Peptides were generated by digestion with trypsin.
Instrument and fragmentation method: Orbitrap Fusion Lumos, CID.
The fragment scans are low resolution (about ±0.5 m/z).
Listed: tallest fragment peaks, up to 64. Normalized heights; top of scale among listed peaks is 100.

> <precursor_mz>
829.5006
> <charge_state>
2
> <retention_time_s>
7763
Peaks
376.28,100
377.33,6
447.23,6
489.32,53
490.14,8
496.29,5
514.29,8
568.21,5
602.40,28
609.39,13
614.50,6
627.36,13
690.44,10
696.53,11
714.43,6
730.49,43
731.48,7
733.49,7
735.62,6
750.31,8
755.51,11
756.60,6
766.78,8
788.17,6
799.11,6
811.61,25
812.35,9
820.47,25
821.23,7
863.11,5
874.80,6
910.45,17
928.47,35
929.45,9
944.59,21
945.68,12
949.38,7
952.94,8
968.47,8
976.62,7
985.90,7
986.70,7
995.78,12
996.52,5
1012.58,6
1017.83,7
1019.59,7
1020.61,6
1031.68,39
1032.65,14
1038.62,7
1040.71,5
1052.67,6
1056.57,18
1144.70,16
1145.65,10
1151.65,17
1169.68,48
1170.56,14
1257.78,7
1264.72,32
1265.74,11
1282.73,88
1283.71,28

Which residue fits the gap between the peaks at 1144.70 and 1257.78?
A gap of 113.08 fits leucine or isoleucine (L/I), residue mass 113.08.

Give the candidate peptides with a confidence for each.
GTIEILSDVQLIK(+229.16)
Confidence: very high
Lower-ranked matches: none found

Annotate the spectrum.
y1 376.28, y2 489.32, y3 602.40, y4 730.49, y6 944.59, y7 1031.68, y8 1144.70, y9 1257.78, b5 514.29, b6 627.36, b7 714.43, b9 928.47, b10 1056.57, b11 1169.68, b12 1282.73, y5-H2O 811.61, b5-H2O 496.29, b6-H2O 609.39, b9-H2O 910.45, b10-H2O 1038.62, b11-H2O 1151.65, b12-H2O 1264.72, precursor-H2O++ 820.47, y1 M+1 377.33, y2 M+1 490.14, y4 M+1 731.48, b9 M+1 929.45, y6 M+1 945.68, y7 M+1 1032.65, y8 M+1 1145.65, b11 M+1 1170.56, b12 M+1 1283.71

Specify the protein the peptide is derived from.
Putative ribosomal protein uL10-like (RPLP0P6, Q8NHW5), residues 150 to 162 (other genes whose proteins hold it: 1).

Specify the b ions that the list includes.
b5, b6, b7, b9, b10, b11 and b12.

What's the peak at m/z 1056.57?
Peak at m/z 1056.57, assigned b10: the first 10 residues (GTIEILSDVQ), charge 1+.

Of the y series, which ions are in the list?
y1, y2, y3, y4, y6, y7, y8 and y9.